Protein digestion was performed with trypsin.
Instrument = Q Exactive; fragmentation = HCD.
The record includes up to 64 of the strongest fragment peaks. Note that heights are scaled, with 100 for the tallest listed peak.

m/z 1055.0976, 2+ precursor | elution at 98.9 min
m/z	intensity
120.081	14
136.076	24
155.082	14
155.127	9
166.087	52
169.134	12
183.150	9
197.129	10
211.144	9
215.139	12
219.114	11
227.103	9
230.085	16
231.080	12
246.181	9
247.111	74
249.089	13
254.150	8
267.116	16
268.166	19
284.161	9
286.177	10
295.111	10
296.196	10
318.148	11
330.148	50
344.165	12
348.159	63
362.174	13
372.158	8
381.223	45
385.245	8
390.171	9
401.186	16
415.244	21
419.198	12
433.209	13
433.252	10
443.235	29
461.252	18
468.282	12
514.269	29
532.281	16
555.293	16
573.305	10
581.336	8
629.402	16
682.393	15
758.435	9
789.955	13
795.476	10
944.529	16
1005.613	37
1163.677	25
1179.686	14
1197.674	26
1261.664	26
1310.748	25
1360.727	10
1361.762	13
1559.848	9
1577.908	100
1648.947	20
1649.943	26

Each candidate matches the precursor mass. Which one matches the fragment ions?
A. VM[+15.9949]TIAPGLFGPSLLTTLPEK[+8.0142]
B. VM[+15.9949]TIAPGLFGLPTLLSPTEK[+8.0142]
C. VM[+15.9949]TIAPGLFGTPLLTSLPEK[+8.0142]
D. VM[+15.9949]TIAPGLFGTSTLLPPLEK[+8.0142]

(C)
b and y ions matched to peaks: 9 for A, 10 for B, 13 for C and 9 for D.

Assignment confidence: confident
Fragment assignments:
- 120.081: immonium F
- 155.082: internal-PG
- 155.127: y_1
- 183.150: internal-PL-CO
- 197.129: internal-TI-H2O
- 211.144: internal-PL
- 215.139: internal-TI
- 219.114: a_2
- 227.103: internal-PE
- 231.080: internal-M[+15.9949]T-H2O
- 247.111: b_2
- 249.089: internal-M[+15.9949]T
- 268.166: internal-PGL
- 284.161: b_3-CH4SO
- 286.177: internal-TIA
- 330.148: b_3-H2O
- 344.165: internal-M[+15.9949]TI-H2O
- 348.159: b_3
- 362.174: internal-M[+15.9949]TI
- 381.223: y_3
- 433.209: internal-M[+15.9949]TIA
- 443.235: b_4-H2O
- 468.282: b_5-CH4SO
- 514.269: b_5-H2O
- 532.281: b_5
- 573.305: internal-PGLFGT
- 581.336: y_5
- 682.393: y_6
- 795.476: y_7
- 1005.613: y_9
- 1163.677: y_11
- 1310.748: y_12
- 1577.908: y_15
- 1648.947: y_16
- 1649.943: y_16 13C